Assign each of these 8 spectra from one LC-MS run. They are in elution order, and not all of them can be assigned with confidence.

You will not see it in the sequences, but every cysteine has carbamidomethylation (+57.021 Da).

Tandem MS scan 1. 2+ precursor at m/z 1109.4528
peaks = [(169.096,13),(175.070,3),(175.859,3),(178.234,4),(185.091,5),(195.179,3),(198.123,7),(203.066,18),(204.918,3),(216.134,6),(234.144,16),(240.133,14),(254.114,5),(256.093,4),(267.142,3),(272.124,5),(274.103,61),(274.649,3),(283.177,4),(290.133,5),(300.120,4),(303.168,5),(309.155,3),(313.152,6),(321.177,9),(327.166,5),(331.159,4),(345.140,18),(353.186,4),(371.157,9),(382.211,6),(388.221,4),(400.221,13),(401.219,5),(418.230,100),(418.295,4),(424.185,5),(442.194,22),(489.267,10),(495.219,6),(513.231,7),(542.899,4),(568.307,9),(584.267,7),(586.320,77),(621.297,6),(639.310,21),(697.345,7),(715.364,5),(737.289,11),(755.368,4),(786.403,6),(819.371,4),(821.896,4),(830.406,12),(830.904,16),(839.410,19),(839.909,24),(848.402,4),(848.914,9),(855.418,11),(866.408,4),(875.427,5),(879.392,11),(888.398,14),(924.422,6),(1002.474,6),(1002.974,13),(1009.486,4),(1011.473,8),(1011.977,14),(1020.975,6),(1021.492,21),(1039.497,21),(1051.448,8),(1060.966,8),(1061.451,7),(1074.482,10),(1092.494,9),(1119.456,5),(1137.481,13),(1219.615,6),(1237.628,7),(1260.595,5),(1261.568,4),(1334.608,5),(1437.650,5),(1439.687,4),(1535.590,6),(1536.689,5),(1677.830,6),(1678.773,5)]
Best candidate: SDAAPAASDS(+79.97)KPSS(+79.97)AEPAPSSK (prob. 75%) or SDAAPAAS(+79.97)DSKPSS(+79.97)AEPAPSSK (prob. 10%) or SDAAPAASDS(+79.97)KPS(+79.97)SAEPAPSSK (prob. 10%)
Identified fragments (top candidate): 169.096 = AP internal, 175.070 = a2, 185.091 = PS internal, 203.066 = b2, 216.134 = y2-H2O, 234.144 = y2, 240.133 = AAP internal, 254.114 = PSS-H2O internal, 256.093 = b3-H2O, 272.124 = PSS internal, 274.103 = b3, 303.168 = y3-H2O, 321.177 = y3, 327.166 = PAAS internal, 345.140 = b4, 400.221 = y4-H2O, 418.230 = y4, 424.185 = b5-H2O, 442.194 = b5, 489.267 = y5, 495.219 = b6-H2O, 513.231 = b6, 568.307 = y6-H2O, 584.267 = b7, 586.320 = y6, 697.345 = y7-H2O, 715.364 = y7, 786.403 = y8, 855.418 = y9-H3PO4, 888.398 = y18-H3PO4 2+, 1039.497 = y11-H3PO4, 1137.481 = y11, 1334.608 = y13-H3PO4

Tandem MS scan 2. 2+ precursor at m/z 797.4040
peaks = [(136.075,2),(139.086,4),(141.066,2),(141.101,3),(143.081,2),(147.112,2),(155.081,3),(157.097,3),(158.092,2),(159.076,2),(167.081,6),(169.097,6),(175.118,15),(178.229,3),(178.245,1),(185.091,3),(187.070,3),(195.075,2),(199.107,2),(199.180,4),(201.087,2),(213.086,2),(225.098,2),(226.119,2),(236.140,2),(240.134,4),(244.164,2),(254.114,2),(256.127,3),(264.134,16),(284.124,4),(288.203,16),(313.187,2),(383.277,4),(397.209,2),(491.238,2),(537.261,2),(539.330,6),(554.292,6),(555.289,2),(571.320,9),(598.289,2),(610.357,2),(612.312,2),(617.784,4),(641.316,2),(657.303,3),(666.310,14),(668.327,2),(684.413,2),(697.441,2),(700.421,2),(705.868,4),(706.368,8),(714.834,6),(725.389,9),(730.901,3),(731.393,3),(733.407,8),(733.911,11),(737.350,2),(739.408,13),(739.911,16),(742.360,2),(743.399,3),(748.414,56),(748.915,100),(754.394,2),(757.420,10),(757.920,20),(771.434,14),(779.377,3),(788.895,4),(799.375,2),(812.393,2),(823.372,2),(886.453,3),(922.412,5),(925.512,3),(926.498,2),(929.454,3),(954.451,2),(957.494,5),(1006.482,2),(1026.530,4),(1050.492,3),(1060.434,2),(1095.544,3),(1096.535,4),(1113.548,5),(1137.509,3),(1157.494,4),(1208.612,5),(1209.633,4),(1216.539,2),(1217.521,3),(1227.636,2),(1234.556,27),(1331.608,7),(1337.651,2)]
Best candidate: LLRSS(+79.97)ADSLPGELR (prob. 80%) or LLRS(+79.97)SADSLPGELR (prob. 20%)
Identified fragments (top candidate): 158.092 = y1-NH3, 175.118 = y1, 199.180 = a2, 284.124 = PGE internal, 288.203 = y2, 383.277 = b3, 397.209 = LPGE internal, 539.330 = b5-H3PO4, 554.292 = y5-NH3, 571.320 = y5, 610.357 = b6-H3PO4, 684.413 = y6, 725.389 = b7-H3PO4, 748.414 = precursor-H3PO4 2+, 748.915 = precursor-H3PO4 2+ M+1, 771.434 = y7, 788.895 = precursor-NH3 2+, 823.372 = b7, 886.453 = y8, 925.512 = b9-H3PO4, 957.494 = y9, 1026.530 = y10-H3PO4, 1113.548 = y11-H3PO4, 1208.612 = b12-H3PO4

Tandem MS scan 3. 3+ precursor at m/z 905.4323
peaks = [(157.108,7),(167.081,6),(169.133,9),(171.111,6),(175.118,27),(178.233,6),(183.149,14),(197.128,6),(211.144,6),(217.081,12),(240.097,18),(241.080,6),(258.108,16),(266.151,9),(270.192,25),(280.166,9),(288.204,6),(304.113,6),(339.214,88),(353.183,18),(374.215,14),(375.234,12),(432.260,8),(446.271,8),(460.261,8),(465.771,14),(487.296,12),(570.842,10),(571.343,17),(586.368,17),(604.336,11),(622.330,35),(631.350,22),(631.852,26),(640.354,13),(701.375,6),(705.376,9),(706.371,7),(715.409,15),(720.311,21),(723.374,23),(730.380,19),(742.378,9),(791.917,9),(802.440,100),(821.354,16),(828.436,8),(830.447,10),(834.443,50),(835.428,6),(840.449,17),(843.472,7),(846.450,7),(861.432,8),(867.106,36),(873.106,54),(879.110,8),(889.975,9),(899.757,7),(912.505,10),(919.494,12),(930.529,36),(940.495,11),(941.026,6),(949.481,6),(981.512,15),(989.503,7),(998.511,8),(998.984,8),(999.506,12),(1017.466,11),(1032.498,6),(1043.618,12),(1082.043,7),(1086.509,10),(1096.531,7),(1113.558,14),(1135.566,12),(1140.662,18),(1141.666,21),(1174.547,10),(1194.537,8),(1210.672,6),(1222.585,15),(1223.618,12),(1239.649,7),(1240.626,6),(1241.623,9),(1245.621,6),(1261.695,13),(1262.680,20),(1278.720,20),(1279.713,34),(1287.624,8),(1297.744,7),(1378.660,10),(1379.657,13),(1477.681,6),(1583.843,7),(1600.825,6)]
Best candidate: RIS(+79.97)PADTPVSESSS(+79.97)PLKSEVLAQR (prob. 50%) or RIS(+79.97)PADTPVS(+79.97)ESSSPLKSEVLAQR (prob. 20%) or RIS(+79.97)PADTPVSESS(+79.97)SPLKSEVLAQR (prob. 15%) or RIS(+79.97)PADTPVSES(+79.97)SSPLKSEVLAQR (prob. 15%)
Identified fragments (top candidate): 157.108 = y1-H2O, 175.118 = y1, 270.192 = b2, 304.113 = SES internal, 339.214 = b3-H3PO4, 374.215 = y3, 460.261 = b9-H3PO4 2+, 465.771 = y8 2+, 487.296 = y4, 570.842 = y10 2+, 586.368 = y5, 622.330 = b6-H3PO4, 715.409 = y6, 720.311 = b6, 723.374 = b7-H3PO4, 802.440 = y7, 821.354 = b7, 899.757 = precursor-NH3 3+, 919.494 = b9-H3PO4, 930.529 = y8, 1017.466 = b9, 1043.618 = y9, 1086.509 = b10-H2O, 1135.566 = b11-H3PO4, 1140.662 = y10, 1141.666 = y10 M+1, 1222.585 = b12-H3PO4

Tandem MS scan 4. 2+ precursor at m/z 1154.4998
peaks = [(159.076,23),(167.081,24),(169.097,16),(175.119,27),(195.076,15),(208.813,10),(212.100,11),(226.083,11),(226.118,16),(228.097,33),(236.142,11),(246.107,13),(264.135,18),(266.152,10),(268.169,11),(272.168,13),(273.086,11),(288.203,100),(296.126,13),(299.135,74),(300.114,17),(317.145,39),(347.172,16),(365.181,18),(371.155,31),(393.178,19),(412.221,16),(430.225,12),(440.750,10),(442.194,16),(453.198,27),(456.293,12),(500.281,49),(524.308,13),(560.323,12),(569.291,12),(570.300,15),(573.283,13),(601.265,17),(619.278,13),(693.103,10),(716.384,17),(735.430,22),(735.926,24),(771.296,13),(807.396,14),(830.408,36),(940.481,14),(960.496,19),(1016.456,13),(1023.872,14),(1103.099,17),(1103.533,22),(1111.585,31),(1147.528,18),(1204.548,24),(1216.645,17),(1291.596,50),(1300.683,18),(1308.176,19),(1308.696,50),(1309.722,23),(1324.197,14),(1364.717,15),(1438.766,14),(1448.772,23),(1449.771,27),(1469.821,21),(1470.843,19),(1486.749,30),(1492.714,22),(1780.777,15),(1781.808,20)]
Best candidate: SASAISSDSISTSADNFS(+79.97)PDLR (prob. 99%)
Backbone bonds with an ion: 7 of 21
Identified fragments: 159.076 = b2, 175.119 = y1, 228.097 = b3-H2O, 246.107 = b3, 288.203 = y2, 299.135 = b4-H2O, 317.145 = b4, 412.221 = b5-H2O, 430.225 = b5, 500.281 = y4, 830.408 = y7-H3PO4, 1204.548 = y11-H3PO4, 1291.596 = y12-H3PO4, 1780.777 = y17-H3PO4

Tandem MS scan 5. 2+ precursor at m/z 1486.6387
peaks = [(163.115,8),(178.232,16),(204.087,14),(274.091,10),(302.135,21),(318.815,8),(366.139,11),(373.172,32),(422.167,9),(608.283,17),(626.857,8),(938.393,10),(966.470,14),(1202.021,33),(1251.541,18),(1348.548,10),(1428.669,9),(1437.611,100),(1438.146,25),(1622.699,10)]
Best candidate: SDVAVPLTLHGYS(+79.97)DPGSEESGADCSVSR (prob. 40%) or SDVAVPLT(+79.97)LHGYSDPGSEESGADCSVSR (prob. 15%)
Identified fragments (top candidate): 302.135 = b3, 373.172 = b4, 608.283 = y5, 938.393 = y9, 1202.021 = y23-H3PO4 2+

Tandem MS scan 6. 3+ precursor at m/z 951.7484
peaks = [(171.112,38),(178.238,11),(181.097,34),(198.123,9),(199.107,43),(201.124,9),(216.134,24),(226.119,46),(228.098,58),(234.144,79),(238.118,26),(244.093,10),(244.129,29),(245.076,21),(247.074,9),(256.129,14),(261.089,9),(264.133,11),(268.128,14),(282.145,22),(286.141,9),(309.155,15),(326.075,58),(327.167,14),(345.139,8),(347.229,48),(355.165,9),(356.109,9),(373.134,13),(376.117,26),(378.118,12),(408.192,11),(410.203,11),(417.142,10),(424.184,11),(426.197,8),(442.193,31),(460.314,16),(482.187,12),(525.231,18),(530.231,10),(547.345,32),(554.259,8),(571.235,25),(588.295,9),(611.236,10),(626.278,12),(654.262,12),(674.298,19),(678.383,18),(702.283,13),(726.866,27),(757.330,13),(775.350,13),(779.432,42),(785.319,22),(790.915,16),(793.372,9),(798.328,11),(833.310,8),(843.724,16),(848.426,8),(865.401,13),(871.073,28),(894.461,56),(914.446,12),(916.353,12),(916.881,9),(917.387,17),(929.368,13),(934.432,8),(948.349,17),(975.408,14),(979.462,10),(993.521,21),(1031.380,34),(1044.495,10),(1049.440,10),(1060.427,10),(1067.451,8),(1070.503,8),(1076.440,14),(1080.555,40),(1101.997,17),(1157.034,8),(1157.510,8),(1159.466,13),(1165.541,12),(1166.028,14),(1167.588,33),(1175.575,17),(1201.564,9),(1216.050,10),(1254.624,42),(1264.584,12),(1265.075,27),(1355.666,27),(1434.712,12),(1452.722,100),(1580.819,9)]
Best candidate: SGT(+79.97)PTQDEMMDKPTSSSVDTMSLLSK (prob. 70%) or S(+79.97)GTPTQDEMMDKPTSSSVDTMSLLSK (prob. 30%)
Identified fragments (top candidate): 171.112 = PT-CO internal, 181.097 = PT-H2O internal, 199.107 = PT internal, 201.124 = SL internal, 216.134 = y2-H2O, 228.098 = b3-H3PO4, 234.144 = y2, 244.093 = QD internal, 244.129 = DK internal, 245.076 = DE internal, 247.074 = MD internal, 261.089 = EM internal, 268.128 = PTS-H2O internal, 286.141 = PTS internal, 309.155 = PTQ-H2O internal, 326.075 = b3, 327.167 = PTQ internal, 345.139 = TQD internal, 347.229 = y3, 373.134 = QDE internal, 376.117 = DEM internal, 378.118 = MMD internal, 426.197 = b5-H3PO4, 442.193 = PTQD internal, 460.314 = y4, 547.345 = y5, 554.259 = b6-H3PO4, 571.235 = PTQDE internal, 678.383 = y6, 726.866 = y14 2+, 779.432 = y7, 790.915 = y15 2+, 798.328 = b8-H3PO4, 848.426 = y16 2+, 894.461 = y8, 929.368 = b9-H3PO4, 979.462 = y18 2+, 993.521 = y9, 1080.555 = y10, 1165.541 = y21 2+, 1167.588 = y11, 1216.050 = y22 2+, 1254.624 = y12, 1264.584 = y23 2+, 1265.075 = y23 2+ M+1, 1355.666 = y13, 1434.712 = y14-H2O, 1452.722 = y14, 1580.819 = y15

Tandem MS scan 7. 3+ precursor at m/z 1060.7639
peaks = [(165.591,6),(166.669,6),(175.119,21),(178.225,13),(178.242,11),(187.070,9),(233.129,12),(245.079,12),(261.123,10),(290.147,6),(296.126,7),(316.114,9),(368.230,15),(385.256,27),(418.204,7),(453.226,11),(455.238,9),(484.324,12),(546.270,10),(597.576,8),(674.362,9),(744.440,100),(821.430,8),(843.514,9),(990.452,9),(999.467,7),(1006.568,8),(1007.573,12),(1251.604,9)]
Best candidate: ADEATAGGSRS(+79.97)EDEDEDDEDYVPYVPLR (prob. 30%) or ADEATAGGS(+79.97)RSEDEDEDDEDYVPYVPLR (prob. 30%) or ADEAT(+79.97)AGGSRSEDEDEDDEDYVPYVPLR (prob. 25%)
Identified fragments (top candidate): 175.119 = y1, 187.070 = b2, 233.129 = PY-CO internal, 261.123 = PY internal, 316.114 = b3, 368.230 = y3-NH3, 385.256 = y3, 484.324 = y4, 744.440 = y6, 843.514 = y7, 1006.568 = y8

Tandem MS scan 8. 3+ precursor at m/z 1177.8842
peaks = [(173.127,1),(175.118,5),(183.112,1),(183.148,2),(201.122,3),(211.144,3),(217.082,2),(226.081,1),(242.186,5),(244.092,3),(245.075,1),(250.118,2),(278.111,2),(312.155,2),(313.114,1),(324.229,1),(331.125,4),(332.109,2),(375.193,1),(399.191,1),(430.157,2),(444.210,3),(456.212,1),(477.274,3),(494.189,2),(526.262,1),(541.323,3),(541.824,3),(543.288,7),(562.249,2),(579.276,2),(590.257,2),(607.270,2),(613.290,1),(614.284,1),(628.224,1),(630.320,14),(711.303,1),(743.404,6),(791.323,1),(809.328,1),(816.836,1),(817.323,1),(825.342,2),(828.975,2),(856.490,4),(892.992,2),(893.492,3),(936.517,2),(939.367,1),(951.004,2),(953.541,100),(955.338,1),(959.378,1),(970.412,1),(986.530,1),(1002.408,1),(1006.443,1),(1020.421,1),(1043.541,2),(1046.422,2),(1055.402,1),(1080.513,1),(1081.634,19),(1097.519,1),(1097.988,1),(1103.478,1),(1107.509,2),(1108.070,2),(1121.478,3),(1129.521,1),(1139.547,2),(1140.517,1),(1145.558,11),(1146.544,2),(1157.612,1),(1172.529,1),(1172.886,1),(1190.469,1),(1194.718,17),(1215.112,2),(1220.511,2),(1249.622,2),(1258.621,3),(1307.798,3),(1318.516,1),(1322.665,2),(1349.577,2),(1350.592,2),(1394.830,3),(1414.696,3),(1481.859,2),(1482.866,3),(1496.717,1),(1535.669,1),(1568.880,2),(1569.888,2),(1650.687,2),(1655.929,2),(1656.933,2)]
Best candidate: ISENYSDKS(+79.97)DVENADESSSSILKPLISPAAER (prob. 85%) or ISENYS(+79.97)DKSDVENADESSSSILKPLISPAAER (prob. 15%)
Backbone bonds with an ion: 20 of 31
Identified fragments (top candidate): 173.127 = a2, 175.118 = y1, 183.112 = b2-H2O, 183.148 = PL-CO internal, 201.122 = b2, 211.144 = PL internal, 217.082 = SE internal, 226.081 = EN-H2O internal, 242.186 = LK internal, 244.092 = EN internal, 245.075 = DE internal, 250.118 = NY-CO internal, 278.111 = NY internal, 312.155 = b3-H2O, 313.114 = SEN-H2O internal, 324.229 = PLI internal, 331.125 = SEN internal, 332.109 = DES internal, 375.193 = y3, 430.157 = ENAD internal, 444.210 = b4, 477.274 = y9 2+, 494.189 = SENY internal, 526.262 = y5-NH3, 541.323 = y10 2+, 541.824 = y10 2+ M+1, 543.288 = y5, 579.276 = a5, 607.270 = b5, 613.290 = y6-NH3, 630.320 = y6, 743.404 = y7, 791.323 = b7-H2O, 809.328 = b7, 825.342 = b15-H3PO4 2+, 856.490 = y8, 892.992 = y17 2+, 893.492 = y17 2+ M+1, 936.517 = y9-NH3, 953.541 = y9, 1006.443 = b9-H3PO4, 1020.421 = b19-H3PO4 2+, 1081.634 = y10, 1121.478 = b10-H3PO4, 1194.718 = y11, 1307.798 = y12, 1318.516 = b11, 1349.577 = b12-H3PO4, 1350.592 = b12-H3PO4 M+1, 1394.830 = y13, 1481.859 = y14, 1482.866 = y14 M+1, 1568.880 = y15, 1569.888 = y15 M+1, 1655.929 = y16, 1656.933 = y16 M+1

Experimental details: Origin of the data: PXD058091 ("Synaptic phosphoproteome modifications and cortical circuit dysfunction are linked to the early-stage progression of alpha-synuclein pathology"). Organism: Mus musculus. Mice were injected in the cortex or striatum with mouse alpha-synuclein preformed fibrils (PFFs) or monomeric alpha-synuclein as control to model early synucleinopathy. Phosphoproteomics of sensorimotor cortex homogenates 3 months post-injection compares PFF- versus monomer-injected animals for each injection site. Experimental condition: strain: C57; material: sensorimotor cortex homogenate; treatment: alpha-synuclein preformed fibrils; time: 3 months post-injection; extract: phosphopeptide enrichment (PolyMAC). Digestion was done with trypsin. The peptide ions were fragmented by HCD; the mass spectrometer was Orbitrap Fusion Lumos.